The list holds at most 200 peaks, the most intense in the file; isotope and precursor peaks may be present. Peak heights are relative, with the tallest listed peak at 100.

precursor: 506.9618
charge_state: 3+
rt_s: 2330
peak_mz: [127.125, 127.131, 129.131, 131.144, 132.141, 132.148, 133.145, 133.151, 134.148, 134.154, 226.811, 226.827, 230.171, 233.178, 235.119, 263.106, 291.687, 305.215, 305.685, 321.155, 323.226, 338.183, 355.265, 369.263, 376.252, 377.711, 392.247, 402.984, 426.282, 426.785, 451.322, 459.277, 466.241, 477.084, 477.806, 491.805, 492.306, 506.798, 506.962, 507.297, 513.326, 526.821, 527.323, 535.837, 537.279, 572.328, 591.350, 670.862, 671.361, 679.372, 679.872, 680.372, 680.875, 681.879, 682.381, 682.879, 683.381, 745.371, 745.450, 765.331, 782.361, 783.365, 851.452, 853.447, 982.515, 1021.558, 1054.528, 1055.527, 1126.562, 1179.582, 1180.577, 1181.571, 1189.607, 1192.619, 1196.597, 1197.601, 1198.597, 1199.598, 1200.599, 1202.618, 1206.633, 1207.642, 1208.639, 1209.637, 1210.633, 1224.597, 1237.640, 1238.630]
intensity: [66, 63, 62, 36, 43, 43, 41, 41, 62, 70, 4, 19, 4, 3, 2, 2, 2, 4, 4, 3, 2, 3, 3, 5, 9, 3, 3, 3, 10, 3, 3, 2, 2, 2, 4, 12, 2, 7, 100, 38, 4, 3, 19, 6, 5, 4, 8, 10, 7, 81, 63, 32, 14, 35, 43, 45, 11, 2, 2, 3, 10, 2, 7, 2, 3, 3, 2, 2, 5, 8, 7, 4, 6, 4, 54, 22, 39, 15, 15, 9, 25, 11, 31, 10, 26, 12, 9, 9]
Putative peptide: (+304.21)-K(+304.21)NMAQYR
ID confidence: highly likely, 90%
Lower-ranked matches: n/a
Elemental formula: C54[13C]14H113N15[15N]4O17S; Error: +0.1 ppm; Organism: Bdellovibrio bacteriovorus
Marked peaks:
  127.125 tag reporter
  127.131 tag reporter
  129.131 tag reporter
  131.144 tag reporter
  132.141 tag reporter
  132.148 tag reporter
  133.145 tag reporter
  133.151 tag reporter
  134.148 tag reporter
  134.154 tag reporter
  305.215 tag ion
  321.155 y2-NH3
  338.183 y2
  369.263 b1²⁺
  426.282 b2²⁺
  426.785 b2²⁺+i
  466.241 y3
  491.805 b3²⁺
  492.306 b3²⁺+i
  506.962 precursor³⁺
  507.297 precursor³⁺+i
  527.323 b4²⁺
  537.279 y4
  591.350 b5²⁺
  765.331 y6-NH3
  782.361 y6
  783.365 y6+i

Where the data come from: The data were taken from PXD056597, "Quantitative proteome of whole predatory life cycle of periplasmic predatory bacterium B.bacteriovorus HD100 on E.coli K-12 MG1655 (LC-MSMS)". The sample was taken from Bdellovibrio bacteriovorus HD100. Sample conditions: strain: HD100 and K-12 MG1655; material: cell pellet; genotype: wild type; medium: Ca/HEPES buffer. Digestion: trypsin. Note that the instrument was Orbitrap Fusion Lumos.